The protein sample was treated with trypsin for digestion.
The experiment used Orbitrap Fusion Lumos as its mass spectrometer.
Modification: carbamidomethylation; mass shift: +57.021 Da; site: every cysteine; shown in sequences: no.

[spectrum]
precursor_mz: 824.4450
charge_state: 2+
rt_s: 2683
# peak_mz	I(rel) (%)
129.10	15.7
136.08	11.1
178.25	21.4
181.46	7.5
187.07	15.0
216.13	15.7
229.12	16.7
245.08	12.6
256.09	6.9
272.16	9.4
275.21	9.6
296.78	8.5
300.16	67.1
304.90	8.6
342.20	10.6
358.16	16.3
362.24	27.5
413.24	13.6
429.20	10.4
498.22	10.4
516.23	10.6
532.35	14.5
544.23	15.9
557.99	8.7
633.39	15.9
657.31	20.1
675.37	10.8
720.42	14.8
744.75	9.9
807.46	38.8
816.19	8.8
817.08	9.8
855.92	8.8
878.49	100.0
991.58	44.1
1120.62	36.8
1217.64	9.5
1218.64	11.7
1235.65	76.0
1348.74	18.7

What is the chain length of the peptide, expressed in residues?
A total of 16 residues.

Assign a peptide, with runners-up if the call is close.
ADIIN[Deamidated]EIASSTGISKK, probability 99%

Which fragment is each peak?
129.10 = y1-H2O; 187.07 = b2; 216.13 = internal-SK; 229.12 = internal-DI; 245.08 = internal-N[Deamidated]E; 272.16 = a3; 275.21 = y2; 300.16 = b3; 342.20 = internal-DII; 358.16 = internal-IN[Deamidated]E; 362.24 = y3; 413.24 = b4; 429.20 = internal-N[Deamidated]EIA; 532.35 = y5; 633.39 = y6; 657.31 = b6; 720.42 = y7; 807.46 = y8; 878.49 = y9; 991.58 = y10; 1120.62 = y11; 1217.64 = y12-H2O; 1218.64 = y12-H2O isotope; 1235.65 = y12; 1348.74 = y13

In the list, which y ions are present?
y2, y3, y5, y6, y7, y8, y9, y10, y11, y12 and y13.

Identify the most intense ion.
m/z 878.49: y9, the last 9 residues (ASSTGISKK), charge 1+.

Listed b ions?
b2, b3, b4 and b6.

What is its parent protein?
DNA-binding protein HU (CTI16_05185, A0A0H5B720), residues 4 to 19 (other genes whose proteins hold it: 1).